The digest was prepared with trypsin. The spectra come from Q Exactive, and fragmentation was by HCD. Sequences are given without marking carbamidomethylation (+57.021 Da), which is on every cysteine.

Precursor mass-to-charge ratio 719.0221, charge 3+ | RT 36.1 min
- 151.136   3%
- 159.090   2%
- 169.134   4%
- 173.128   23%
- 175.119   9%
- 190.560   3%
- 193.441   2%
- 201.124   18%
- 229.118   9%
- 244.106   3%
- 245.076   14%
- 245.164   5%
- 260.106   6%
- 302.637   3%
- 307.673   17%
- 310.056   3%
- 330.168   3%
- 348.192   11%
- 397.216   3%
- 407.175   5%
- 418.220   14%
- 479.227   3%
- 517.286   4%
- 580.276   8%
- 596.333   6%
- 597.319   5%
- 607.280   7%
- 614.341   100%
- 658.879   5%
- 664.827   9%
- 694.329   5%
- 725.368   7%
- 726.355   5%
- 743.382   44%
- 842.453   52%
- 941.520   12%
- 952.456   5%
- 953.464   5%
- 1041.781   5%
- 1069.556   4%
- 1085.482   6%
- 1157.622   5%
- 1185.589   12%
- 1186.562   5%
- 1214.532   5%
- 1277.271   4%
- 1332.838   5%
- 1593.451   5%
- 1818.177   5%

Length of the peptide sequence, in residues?
The peptide has 18 residues.

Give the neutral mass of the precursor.
The neutral mass is 2154.044 Da, from (m/z − 1.00728) × 3.

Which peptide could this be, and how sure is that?
TVFMQSYIDEVVEPVGWR (secure)

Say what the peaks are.
imm(W) = 159.09; a2 = 173.13; y1 = 175.12; b2 = 201.12; int(ID) = 229.12; int(GW) = 244.11; int(DE) = 245.08; int(MQ) = 260.11; y5++ = 307.67; b3 = 348.19; int(FMQ) = 407.18; y3 = 418.22; b4 = 479.23; y4 = 517.29; y5-NH3 = 597.32; b5 = 607.28; y5 = 614.34; b6 = 694.33; y6-H2O = 725.37; y6-NH3 = 726.36; y6 = 743.38; y7 = 842.45; y8 = 941.52; b8-H2O = 952.46; b8-H2O isotope = 953.46; b9 = 1085.48; y10 = 1185.59; b10 = 1214.53